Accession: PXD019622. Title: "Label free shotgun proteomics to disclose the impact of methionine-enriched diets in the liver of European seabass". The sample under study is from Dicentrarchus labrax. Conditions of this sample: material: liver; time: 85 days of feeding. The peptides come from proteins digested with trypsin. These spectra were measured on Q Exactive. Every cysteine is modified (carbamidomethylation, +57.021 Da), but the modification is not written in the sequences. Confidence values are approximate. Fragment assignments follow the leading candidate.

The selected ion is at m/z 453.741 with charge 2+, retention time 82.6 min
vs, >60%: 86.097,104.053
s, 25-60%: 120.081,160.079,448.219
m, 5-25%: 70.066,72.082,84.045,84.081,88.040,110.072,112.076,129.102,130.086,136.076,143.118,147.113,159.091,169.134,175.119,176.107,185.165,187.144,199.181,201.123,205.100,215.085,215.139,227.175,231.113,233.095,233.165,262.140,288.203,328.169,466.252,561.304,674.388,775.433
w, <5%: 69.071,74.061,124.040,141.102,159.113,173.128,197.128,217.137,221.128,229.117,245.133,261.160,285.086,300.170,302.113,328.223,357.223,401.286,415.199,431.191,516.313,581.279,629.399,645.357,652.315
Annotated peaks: 147.113 [y(1) +K] | 262.140 [y(2) +D] | 448.219 [y(3) +W] | 561.304 [y(4) +I] | 674.388 [y(5) +L] | 775.433 [y(6) +T] | 233.095 [b(2) +MT] | 129.102 [y(1)-H2O] | 130.086 [y(1)-NH3] | 431.191 [y(3)-NH3] | 215.085 [b(2)-H2O] | 328.169 [b(3)-H2O] | 205.100 [a(2)] | 187.144 [int. TL-CO] | 197.128 [int. TL-H2O] | 199.181 [int. LI-CO] | 215.139 [int. TL] | 227.175 [int. LI] | 300.170 [int. IW] | 302.113 [int. WD] | 328.223 [int. TLI] | 415.199 [int. IWD] | 74.061 [imm(T)] | 84.081 [imm(K-NH3)] | 86.097 [imm(L/I)] | 88.040 [imm(D)] | 104.053 [imm(M)] | 159.091 [imm(W)]
Assignment: MTLIWDK
How sure: 99%
Modifications: none
Theoretical neutral mass: 905.4681 Da
Intensity explained: 63%
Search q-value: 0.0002
Protein: Dihydropyrimidinase like 3 (dpysl3, A0A8C4HKY2)
Position in protein: 471-477
Organism: Dicentrarchus labrax
Neutral mass: 905.467 Da